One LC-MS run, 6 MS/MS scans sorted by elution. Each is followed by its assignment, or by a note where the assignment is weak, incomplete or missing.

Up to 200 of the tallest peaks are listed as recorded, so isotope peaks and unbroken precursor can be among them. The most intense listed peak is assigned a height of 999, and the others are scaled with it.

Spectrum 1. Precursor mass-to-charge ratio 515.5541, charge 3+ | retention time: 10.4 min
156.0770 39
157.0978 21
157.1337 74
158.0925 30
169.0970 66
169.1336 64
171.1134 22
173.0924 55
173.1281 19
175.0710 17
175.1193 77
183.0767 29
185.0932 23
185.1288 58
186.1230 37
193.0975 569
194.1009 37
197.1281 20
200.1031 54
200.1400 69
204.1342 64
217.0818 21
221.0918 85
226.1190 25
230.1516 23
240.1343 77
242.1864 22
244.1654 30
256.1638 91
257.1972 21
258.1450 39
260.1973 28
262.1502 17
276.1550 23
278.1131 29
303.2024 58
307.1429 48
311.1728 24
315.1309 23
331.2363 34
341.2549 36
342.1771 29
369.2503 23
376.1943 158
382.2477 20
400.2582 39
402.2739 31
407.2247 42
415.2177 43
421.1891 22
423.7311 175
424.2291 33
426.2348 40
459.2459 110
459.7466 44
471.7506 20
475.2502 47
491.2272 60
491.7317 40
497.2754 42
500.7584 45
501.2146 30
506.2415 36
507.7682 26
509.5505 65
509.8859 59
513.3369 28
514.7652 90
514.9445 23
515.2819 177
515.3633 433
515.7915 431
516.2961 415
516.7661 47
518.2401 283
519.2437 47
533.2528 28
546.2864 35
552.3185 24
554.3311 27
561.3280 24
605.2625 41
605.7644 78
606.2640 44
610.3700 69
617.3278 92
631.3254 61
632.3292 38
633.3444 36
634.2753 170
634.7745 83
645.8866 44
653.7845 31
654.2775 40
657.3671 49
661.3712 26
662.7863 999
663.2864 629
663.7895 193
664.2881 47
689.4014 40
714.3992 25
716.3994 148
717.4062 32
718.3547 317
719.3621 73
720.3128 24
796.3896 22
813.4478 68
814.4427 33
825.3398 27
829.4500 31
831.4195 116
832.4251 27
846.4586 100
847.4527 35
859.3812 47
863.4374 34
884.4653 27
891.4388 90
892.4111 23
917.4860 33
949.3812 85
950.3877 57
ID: GYGGGD[Carbamidomethyl]RGYGGDGGSR
ID confidence: 60%
Could also be: GYGGGDRGYGGD[Carbamidomethyl]GGSR, 10%
Same sequence; the site is what is uncertain.
Identified fragments (best match):
  662.7863 y14 2+
  663.2864 y14 2+ M+1
  193.0975 a2
  663.7895 y14 2+ M+2
  634.2753 y13 2+
  376.1943 y4
  221.0918 b2
  634.7745 y13 2+ M+1
  605.7644 y12 2+
  175.1193 y1
  509.5505 precursor-H2O 3+
  491.2272 y5
  509.8859 precursor-H2O 3+ M+1
  664.2881 y14 2+ M+3
  606.2640 y12 2+ M+1
  605.2625 y7
  654.2775 y14-NH3 2+
  194.1009 a2 M+1
  653.7845 y14-H2O 2+
  158.0925 y1-NH3
  278.1131 b3
  825.3398 y9
  720.3128 b7
  262.1502 y2

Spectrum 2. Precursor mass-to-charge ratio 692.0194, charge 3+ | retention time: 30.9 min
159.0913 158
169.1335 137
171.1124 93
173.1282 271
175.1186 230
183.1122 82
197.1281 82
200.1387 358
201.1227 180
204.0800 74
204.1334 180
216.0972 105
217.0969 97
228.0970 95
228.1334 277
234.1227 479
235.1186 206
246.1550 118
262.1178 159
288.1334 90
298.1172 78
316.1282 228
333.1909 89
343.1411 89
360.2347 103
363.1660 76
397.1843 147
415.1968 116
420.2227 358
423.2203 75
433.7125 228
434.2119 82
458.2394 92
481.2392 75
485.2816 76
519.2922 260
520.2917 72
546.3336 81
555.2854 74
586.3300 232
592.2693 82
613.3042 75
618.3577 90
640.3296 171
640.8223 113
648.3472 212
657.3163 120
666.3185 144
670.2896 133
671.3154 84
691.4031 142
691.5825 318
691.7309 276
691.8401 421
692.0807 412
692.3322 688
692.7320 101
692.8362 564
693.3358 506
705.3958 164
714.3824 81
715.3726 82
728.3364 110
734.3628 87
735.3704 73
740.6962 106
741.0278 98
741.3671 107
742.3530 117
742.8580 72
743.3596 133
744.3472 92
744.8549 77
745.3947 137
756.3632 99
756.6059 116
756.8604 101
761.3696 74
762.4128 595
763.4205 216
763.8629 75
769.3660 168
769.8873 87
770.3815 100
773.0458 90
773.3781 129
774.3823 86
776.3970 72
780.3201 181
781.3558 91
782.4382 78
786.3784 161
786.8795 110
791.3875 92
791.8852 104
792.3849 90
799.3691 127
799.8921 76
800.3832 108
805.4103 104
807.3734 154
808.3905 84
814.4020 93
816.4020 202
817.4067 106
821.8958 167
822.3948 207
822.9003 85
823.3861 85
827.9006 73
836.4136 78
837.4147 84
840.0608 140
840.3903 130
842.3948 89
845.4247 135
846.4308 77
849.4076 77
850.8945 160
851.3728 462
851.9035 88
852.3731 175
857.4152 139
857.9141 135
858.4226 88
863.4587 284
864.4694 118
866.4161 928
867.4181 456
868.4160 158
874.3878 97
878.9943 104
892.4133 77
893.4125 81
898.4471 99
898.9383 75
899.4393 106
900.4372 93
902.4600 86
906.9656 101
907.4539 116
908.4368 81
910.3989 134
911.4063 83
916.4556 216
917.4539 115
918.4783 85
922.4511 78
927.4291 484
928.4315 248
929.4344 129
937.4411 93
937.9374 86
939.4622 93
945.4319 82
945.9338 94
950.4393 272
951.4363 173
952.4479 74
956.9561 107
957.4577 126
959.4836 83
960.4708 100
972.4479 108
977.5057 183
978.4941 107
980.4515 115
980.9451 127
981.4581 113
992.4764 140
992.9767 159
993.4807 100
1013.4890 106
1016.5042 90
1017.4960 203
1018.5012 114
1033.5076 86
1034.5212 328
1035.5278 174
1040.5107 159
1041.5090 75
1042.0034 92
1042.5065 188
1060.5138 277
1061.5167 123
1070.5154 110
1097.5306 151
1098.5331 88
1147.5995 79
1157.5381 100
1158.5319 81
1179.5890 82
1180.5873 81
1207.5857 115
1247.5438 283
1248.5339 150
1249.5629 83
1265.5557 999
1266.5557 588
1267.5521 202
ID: NFTLHEGQLGNTGSVVSWK
ID confidence: 75%
Identified fragments:
  762.4128 y7
  927.4291 b8
  234.1227 a2
  420.2227 y3
  1034.5212 y10
  863.4587 y8
  519.2922 y4
  928.4315 b8 M+1
  763.4205 y7 M+1
  1017.4960 y10-NH3
  977.5057 y9
  1035.5278 y10 M+1
  769.3660 b15-H2O 2+
  705.3958 y6
  1040.5107 b9
  262.1178 b2
  159.0913 imm W
  1097.5306 b10
  745.3947 y7-NH3
  910.3989 b8-NH3
  929.4344 b8 M+2
  799.3691 b7
  864.4694 y8 M+1
  742.3530 b6
  1018.5012 y10-NH3 M+1
  899.4393 a8
  791.8852 y15-NH3 2+ M+1
  906.9656 y17 2+
  960.4708 y9-NH3
  898.4471 y17-NH3 2+
  900.4372 a8 M+1
  458.2394 b4-H2O
  791.3875 y15-NH3 2+
  781.3558 b7-H2O
  618.3577 y5
  792.3849 y15-NH3 2+ M+2
  1016.5042 y10-H2O
  333.1909 y2
  1098.5331 b10 M+1
  959.4836 y9-H2O
  911.4063 b8-NH3 M+1
  1147.5995 y11
  363.1660 b3
  799.8921 y15 2+
  1041.5090 b9 M+1
  613.3042 b5
  481.2392 int. TLHE
  827.9006 b16 2+
  520.2917 y4 M+1

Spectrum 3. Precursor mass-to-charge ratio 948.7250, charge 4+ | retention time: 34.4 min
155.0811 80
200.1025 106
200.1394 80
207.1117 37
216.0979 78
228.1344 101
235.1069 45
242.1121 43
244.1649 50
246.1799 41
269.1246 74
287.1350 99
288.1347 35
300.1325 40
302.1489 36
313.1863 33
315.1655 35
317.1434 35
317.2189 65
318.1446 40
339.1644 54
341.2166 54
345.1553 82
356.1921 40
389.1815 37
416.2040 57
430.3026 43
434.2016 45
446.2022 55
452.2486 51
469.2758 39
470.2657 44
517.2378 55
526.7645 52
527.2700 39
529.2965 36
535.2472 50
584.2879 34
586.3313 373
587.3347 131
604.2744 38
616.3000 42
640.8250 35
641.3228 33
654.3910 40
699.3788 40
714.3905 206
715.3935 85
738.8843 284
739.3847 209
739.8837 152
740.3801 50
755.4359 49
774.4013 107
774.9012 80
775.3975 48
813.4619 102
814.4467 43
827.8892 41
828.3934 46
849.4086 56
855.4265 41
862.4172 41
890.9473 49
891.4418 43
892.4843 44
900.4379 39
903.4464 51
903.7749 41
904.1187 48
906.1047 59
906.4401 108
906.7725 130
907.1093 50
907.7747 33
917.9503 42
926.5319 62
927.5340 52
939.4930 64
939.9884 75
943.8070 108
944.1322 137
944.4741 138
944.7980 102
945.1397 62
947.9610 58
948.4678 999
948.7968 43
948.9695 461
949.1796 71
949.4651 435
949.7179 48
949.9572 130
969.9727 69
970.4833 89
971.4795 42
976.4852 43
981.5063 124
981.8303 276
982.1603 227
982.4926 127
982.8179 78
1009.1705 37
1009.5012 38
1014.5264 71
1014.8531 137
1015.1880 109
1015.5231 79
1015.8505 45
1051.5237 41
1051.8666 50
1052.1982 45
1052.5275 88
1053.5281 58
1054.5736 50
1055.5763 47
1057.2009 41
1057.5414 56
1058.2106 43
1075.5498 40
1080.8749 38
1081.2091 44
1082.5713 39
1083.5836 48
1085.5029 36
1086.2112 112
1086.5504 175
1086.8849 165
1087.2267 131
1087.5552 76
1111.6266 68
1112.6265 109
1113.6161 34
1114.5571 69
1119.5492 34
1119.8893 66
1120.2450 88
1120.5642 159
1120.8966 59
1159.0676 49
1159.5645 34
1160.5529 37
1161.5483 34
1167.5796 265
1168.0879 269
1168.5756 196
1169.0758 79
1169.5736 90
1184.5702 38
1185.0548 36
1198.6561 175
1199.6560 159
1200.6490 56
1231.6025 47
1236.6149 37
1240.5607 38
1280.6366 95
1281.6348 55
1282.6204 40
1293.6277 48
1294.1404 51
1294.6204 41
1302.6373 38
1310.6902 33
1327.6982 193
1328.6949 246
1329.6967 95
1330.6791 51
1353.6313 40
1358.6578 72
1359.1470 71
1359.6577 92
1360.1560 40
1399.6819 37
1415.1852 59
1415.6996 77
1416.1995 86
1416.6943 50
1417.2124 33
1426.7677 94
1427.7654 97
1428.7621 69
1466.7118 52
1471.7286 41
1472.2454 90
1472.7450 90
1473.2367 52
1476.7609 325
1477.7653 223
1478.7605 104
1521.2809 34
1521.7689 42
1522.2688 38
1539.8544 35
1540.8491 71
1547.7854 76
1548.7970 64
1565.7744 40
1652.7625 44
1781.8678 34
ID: GAASFTSQVIIMNHPGQIGNGYAPVLDC[Carbamidomethyl]HTSHIAVK at M+1
ID confidence: 95%
Identified fragments:
  948.4678 precursor 4+
  1476.7609 y13
  738.8843 y13 2+
  1167.5796 y10
  1477.7653 y13 M+1
  739.3847 y13 2+ M+1
  1168.5756 y10 M+1
  1086.5504 y30 3+ M+1
  1086.8849 y30 3+ M+2
  739.8837 y13 2+ M+2
  1014.8531 y28 3+ M+1
  1087.2267 y30 3+ M+3
  906.7725 y25 3+ M+2
  981.5063 y27 3+
  1086.2112 y30 3+
  1015.1880 y28 3+ M+2
  906.4401 y25 3+ M+1
  943.8070 y26 3+
  774.4013 y14 2+
  200.1025 b3
  1478.7605 y13 M+2
  287.1350 b4
  1280.6366 y11
  1169.5736 y10 M+2
  774.9012 y14 2+ M+1
  1015.5231 y28 3+ M+3
  1547.7854 y14
  269.1246 b4-H2O
  1358.6578 y25 2+
  1014.5264 y28 3+
  969.9727 y18 2+
  317.2189 y3
  1548.7970 y14 M+1
  1415.1852 y26 2+
  906.1047 y25 3+
  849.4086 b9
  1057.5414 y29 3+ M+1
  517.2378 b6-H2O
  1281.6348 y11 M+1
  341.2166 int. QVI
  526.7645 y9 2+
  740.3801 y13 2+ M+3
  907.1093 y25 3+ M+3
  535.2472 b6
  755.4359 y7
  1159.0676 y22-NH3 2+
  775.3975 y14 2+ M+2
  434.2016 b5
  892.4843 y8
  430.3026 y4
  917.9503 b18-H2O 2+
  1471.7286 y27 2+
  246.1799 y2
  1057.2009 y29 3+
  862.4172 y24 3+
  654.3910 y6
  356.1921 int. GQIG
  527.2700 y9 2+ M+1
  604.2744 b7-H2O
  1302.6373 b13-H2O
  389.1815 int. GYAP
  640.8250 y11 2+
  315.1655 int. SQV
  317.1434 int. TSQ
  584.2879 y10 2+
  1159.5645 y22-NH3 2+ M+1
  1521.2809 y28 2+
  641.3228 y11 2+ M+1

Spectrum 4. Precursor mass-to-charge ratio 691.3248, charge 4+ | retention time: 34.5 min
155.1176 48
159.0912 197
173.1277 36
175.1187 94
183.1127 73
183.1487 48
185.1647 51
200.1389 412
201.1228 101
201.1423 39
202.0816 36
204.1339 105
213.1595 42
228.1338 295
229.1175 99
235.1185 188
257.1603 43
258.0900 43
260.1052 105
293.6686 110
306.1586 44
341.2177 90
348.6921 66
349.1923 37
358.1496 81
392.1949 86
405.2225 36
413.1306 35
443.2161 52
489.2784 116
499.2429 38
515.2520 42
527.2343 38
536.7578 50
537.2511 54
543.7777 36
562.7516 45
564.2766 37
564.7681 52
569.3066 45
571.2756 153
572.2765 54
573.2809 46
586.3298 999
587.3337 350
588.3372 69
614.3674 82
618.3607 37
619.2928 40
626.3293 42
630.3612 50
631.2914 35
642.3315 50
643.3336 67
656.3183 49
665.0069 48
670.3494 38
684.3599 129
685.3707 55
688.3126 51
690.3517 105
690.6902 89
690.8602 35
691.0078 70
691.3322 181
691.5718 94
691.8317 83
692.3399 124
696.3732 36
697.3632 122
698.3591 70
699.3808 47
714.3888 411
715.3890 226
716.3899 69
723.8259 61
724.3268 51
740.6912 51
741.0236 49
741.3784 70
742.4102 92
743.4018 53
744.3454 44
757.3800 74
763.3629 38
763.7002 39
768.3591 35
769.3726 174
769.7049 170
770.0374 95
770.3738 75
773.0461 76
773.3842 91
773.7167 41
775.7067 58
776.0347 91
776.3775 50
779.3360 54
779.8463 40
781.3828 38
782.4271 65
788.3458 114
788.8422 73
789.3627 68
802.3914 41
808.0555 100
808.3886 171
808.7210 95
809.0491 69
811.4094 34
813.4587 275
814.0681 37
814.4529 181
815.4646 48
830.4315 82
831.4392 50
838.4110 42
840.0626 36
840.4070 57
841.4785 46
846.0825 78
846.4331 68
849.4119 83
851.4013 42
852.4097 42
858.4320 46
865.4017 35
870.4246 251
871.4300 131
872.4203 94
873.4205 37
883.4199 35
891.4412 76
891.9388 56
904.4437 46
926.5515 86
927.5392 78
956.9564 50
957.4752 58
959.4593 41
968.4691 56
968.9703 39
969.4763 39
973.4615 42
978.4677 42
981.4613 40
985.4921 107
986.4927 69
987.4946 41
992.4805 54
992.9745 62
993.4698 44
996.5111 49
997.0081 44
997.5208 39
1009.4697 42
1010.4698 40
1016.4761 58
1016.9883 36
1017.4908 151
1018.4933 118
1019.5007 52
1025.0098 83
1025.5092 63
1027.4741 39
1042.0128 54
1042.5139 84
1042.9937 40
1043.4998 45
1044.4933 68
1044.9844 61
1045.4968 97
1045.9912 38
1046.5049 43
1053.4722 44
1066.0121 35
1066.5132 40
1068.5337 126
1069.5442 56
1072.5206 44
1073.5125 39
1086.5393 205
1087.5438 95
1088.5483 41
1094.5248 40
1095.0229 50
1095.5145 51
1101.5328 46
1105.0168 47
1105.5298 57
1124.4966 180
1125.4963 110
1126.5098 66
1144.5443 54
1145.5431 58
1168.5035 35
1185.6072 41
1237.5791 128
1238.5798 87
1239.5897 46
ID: LDAVRLSDDTVEADDQFGELGAHMR at M+2
ID confidence: 90%
Identified fragments:
  870.4246 y8
  1086.5393 b10
  571.2756 y5
  1017.4908 y9
  871.4300 y8 M+1
  684.3599 y6
  1068.5337 b10-H2O
  1018.4933 y9 M+1
  788.3458 y14 2+
  985.4921 b9
  201.1228 a2
  229.1175 b2
  1087.5438 b10 M+1
  175.1187 y1
  788.8422 y14 2+ M+1
  986.4927 b9 M+1
  723.8259 y13 2+
  1145.5431 y10
  968.4691 b9-NH3
  1069.5442 b10-H2O M+1
  572.2765 y5 M+1
  779.3360 y14-H2O 2+
  564.7681 y10-NH3 2+
  443.2161 y3
  1019.5007 y9 M+2
  724.3268 y13 2+ M+1
  573.2809 y5 M+2
  306.1586 y2
  852.4097 y8-H2O
  1185.6072 b11
  987.4946 b9 M+2
  1088.5483 b10 M+2
  969.4763 b9-NH3 M+1
  564.2766 y10-H2O 2+
  543.7777 b10 2+

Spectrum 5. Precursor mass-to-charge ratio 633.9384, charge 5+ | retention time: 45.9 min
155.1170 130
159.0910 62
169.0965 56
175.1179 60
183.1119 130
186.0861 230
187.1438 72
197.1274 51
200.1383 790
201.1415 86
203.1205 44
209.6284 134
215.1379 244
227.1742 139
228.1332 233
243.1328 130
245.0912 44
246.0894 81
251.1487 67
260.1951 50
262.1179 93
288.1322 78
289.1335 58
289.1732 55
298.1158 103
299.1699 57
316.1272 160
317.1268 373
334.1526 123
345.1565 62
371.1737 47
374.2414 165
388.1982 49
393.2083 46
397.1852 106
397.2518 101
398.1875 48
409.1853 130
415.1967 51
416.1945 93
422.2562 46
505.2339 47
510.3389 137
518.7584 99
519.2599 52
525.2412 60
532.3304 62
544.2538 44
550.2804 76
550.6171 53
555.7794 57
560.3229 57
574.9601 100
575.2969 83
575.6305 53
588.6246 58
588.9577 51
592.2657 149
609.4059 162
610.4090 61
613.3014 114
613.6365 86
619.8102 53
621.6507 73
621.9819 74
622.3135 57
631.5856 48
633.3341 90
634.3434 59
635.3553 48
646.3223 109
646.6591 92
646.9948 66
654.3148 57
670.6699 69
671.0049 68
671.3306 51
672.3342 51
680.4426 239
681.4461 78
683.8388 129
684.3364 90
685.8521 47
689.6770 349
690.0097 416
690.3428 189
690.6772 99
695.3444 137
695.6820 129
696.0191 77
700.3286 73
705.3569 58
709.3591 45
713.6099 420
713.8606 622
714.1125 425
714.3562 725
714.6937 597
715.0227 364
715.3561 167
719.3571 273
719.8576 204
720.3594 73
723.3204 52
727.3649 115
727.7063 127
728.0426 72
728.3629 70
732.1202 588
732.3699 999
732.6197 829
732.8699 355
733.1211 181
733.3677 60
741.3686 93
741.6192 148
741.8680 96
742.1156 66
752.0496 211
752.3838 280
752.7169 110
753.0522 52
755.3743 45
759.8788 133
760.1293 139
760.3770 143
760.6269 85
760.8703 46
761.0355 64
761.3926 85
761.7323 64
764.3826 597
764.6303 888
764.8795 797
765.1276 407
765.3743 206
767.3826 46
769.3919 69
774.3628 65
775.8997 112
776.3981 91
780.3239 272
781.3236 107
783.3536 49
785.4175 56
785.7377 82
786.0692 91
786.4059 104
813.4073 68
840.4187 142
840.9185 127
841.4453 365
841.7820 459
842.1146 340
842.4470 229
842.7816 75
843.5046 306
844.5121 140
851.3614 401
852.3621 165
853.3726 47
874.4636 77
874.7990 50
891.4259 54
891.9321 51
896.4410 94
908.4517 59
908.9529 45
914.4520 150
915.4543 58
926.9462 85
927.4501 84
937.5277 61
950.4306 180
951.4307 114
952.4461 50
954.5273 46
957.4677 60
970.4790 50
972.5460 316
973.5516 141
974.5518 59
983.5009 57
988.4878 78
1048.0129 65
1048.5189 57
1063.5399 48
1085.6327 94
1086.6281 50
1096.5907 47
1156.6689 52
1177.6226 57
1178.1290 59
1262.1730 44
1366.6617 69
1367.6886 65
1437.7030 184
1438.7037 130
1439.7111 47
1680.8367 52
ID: NIANMVPAYDKTRYSGVGAAIEYAVLHLK at M+1
ID confidence: 85%
Identified fragments:
  200.1383 a2
  841.7820 y23 3+ M+1
  841.4453 y23 3+
  842.1146 y23 3+ M+2
  972.5460 y8
  843.5046 y7
  680.4426 y6
  228.1332 b2
  842.4470 y23 3+ M+3
  609.4059 y5
  973.5516 y8 M+1
  844.5121 y7 M+1
  510.3389 y4
  397.2518 y3
  1085.6327 y9
  201.1415 a2 M+1
  681.4461 y6 M+1
  874.4636 y24 3+
  610.4090 y5 M+1
  1178.1290 y21 2+ M+1
  974.5518 y8 M+2
  1177.6226 y21 2+
  299.1699 b3
  785.4175 y21 3+
  891.4259 b16 2+
  1156.6689 y10
  891.9321 b16 2+ M+1
  1086.6281 y9 M+1
  260.1951 y2
  874.7990 y24 3+ M+1
  954.5273 y8-H2O
  422.2562 y7 2+
  544.2538 b5

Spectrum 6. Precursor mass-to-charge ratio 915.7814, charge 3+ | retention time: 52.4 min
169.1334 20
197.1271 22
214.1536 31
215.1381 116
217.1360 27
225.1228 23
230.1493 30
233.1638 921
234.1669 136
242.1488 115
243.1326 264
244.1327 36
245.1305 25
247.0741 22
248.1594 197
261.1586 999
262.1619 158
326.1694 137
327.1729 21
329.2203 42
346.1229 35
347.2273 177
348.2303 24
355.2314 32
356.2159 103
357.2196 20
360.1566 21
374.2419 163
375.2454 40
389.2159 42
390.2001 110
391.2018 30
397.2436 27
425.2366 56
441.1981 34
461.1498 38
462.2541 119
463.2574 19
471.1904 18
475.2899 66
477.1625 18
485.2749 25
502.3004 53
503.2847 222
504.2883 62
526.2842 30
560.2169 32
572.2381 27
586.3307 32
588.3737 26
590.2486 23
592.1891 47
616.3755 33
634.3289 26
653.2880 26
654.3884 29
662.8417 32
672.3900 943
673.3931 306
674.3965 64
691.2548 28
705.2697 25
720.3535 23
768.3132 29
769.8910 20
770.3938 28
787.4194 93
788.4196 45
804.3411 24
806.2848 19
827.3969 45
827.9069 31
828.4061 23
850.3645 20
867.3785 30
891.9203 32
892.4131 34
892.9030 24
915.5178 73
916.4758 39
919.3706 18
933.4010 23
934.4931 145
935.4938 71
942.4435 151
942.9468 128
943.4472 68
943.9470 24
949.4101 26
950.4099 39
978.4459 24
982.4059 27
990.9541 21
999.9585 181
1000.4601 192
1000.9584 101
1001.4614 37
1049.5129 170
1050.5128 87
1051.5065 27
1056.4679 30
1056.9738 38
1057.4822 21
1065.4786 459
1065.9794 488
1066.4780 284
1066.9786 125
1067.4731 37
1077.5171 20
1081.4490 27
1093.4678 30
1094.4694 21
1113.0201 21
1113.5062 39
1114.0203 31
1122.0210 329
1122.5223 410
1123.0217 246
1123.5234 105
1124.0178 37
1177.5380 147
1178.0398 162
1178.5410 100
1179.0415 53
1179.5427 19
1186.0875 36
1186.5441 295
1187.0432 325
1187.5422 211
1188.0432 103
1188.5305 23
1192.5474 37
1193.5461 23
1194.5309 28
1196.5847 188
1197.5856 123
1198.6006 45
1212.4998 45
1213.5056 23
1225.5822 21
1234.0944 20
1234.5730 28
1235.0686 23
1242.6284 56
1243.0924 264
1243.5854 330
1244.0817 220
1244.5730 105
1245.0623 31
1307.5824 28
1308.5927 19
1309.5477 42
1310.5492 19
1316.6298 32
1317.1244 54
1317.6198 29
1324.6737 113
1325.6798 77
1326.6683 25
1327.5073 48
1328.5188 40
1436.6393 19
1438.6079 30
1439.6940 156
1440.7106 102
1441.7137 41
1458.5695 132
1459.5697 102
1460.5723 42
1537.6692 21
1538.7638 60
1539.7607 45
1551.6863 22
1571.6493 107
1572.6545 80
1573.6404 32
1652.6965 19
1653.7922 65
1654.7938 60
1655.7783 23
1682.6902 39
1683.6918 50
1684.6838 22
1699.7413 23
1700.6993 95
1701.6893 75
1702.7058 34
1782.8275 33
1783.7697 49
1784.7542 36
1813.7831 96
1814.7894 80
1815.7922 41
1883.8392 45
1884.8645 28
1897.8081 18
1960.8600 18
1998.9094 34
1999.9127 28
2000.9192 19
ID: LFIQ[Deamidated]IMDTEDVDKFDFDPLDVTK
ID confidence: 99%
Identified fragments:
  261.1586 b2
  672.3900 y6
  233.1638 a2
  1065.9794 y18 2+ M+1
  1065.4786 y18 2+
  1122.5223 y19 2+ M+1
  1243.5854 y21 2+ M+1
  1122.0210 y19 2+
  1187.0432 y20 2+ M+1
  673.3931 y6 M+1
  1186.5441 y20 2+
  1066.4780 y18 2+ M+2
  1243.0924 y21 2+
  243.1326 int. IQ[Deamidated]
  1123.0217 y19 2+ M+2
  503.2847 b4
  1244.0817 y21 2+ M+2
  1187.5422 y20 2+ M+2
  248.1594 y2
  1000.4601 y17 2+ M+1
  1196.5847 y10
  999.9585 y17 2+
  347.2273 y3
  1049.5129 y9
  374.2419 b3
  1178.0398 y20-H2O 2+ M+1
  262.1619 b2 M+1
  1439.6940 y12
  942.4435 y16 2+
  1177.5380 y20-H2O 2+
  934.4931 y8
  326.1694 int. DPL
  234.1669 a2 M+1
  942.9468 y16 2+ M+1
  1066.9786 y18 2+ M+3
  1197.5856 y10 M+1
  462.2541 y4
  215.1381 int. IQ[Deamidated]-CO
  1324.6737 y11
  390.2001 int. FIQ[Deamidated]
  1244.5730 y21 2+ M+3
  1123.5234 y19 2+ M+3
  356.2159 int. IQ[Deamidated]I
  1188.0432 y20 2+ M+3
  1000.9584 y17 2+ M+2
  1178.5410 y20-H2O 2+ M+2
  787.4194 y7
  1050.5128 y9 M+1
  1325.6798 y11 M+1
  935.4938 y8 M+1
  943.4472 y16 2+ M+2
  475.2899 a4
  1653.7922 y14
  674.3965 y6 M+2
  504.2883 b4 M+1
  1538.7638 y13
  1654.7938 y14 M+1
  425.2366 int. PLDV
  1317.1244 y22 2+ M+1
  1179.0415 y20-H2O 2+ M+3
  827.3969 y14 2+
  788.4196 y7 M+1
  1539.7607 y13 M+1
  329.2203 y3-H2O
  375.2454 b3 M+1
  1113.5062 y19-NH3 2+
  461.1498 int. DTED
  1056.9738 y18-H2O 2+ M+1
  1001.4614 y17 2+ M+3
  346.1229 int. DTE
  441.1981 int. DPLD
  1998.9094 y17
  1782.8275 y15
  891.9203 y15 2+
  1316.6298 y22 2+
  662.8417 y11 2+
  230.1493 y2-H2O
  391.2018 int. FIQ[Deamidated] M+1
  1056.4679 y18-H2O 2+
  526.2842 int. PLDVT
  1317.6198 y22 2+ M+2
  1999.9127 y17 M+1
  770.3938 y7-NH3
  1234.5730 y21-NH3 2+
  217.1360 int. IM-CO
  245.1305 int. IM
  485.2749 b4-H2O
  348.2303 y3 M+1
  943.9470 y16 2+ M+3
  720.3535 y12 2+
  1235.0686 y21-NH3 2+ M+1
  247.0741 int. MD
  990.9541 y17-H2O 2+
  1113.0201 y19-H2O 2+
  1057.4822 y18-H2O 2+ M+2
  360.1566 int. IMD
  327.1729 int. DPL M+1
  769.8910 y13 2+
  357.2196 int. IQ[Deamidated]I M+1
  2000.9192 y17 M+2
  463.2574 y4 M+1
  477.1625 int. MDTE

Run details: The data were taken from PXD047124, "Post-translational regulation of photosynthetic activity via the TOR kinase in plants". The biological material was derived from Nicotiana benthamiana. The study asks how TOR kinase regulates the chloroplast ppGpp synthase RSH3. Proteomic runs in Nicotiana benthamiana leaves test proximity labelling of proteins by TurboID-LST8 against a TurboID-YFP control (with or without co-expressed RSH3-GFP, 30 min or 2 h biotin). They also map phosphosites on immunoprecipitated RSH3 N-terminal region-GFP after TOR inhibition with AZD-8055 or a mock control. Sample conditions: material: leaf; treatment: vehicle (DMSO). Protease used: trypsin. Fragmentation: HCD; instrument: Q Exactive.